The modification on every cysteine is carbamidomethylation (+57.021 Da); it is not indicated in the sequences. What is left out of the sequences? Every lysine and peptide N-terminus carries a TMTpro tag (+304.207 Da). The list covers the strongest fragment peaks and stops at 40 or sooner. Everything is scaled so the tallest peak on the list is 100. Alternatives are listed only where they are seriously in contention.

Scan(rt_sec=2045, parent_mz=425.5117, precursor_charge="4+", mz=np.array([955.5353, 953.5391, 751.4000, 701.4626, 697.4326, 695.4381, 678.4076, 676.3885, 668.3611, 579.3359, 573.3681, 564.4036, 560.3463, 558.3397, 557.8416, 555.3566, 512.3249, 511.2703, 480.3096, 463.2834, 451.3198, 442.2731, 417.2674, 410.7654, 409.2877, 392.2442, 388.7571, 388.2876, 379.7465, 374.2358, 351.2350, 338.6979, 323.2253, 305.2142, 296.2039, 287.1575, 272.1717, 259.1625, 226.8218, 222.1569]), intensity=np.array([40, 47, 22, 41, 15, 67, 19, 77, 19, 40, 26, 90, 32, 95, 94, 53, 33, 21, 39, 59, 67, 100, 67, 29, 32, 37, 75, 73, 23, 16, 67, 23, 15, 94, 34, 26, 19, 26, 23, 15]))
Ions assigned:
- 272.1717: y2 +PR
- 579.3359: y5 +GLH
- 676.3885: y6 +P
- 338.6979: y6^2+
- 392.2442: b1 +S
- 463.2834: b2 +A
- 512.3249: b4^2+ +QK
- 305.2142: tag ion
Top candidate: SAQKPGLHPR (0.99)
Mods: only the fixed ones
Molecular formula: C63[13C]14H129N19[15N]4O19
Mass error: -0.5 ppm
Backbone bonds with an ion: 5 of 9
Observed mass: 1698.018 Da

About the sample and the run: The sample was digested using trypsin. Measured on Orbitrap Fusion Lumos.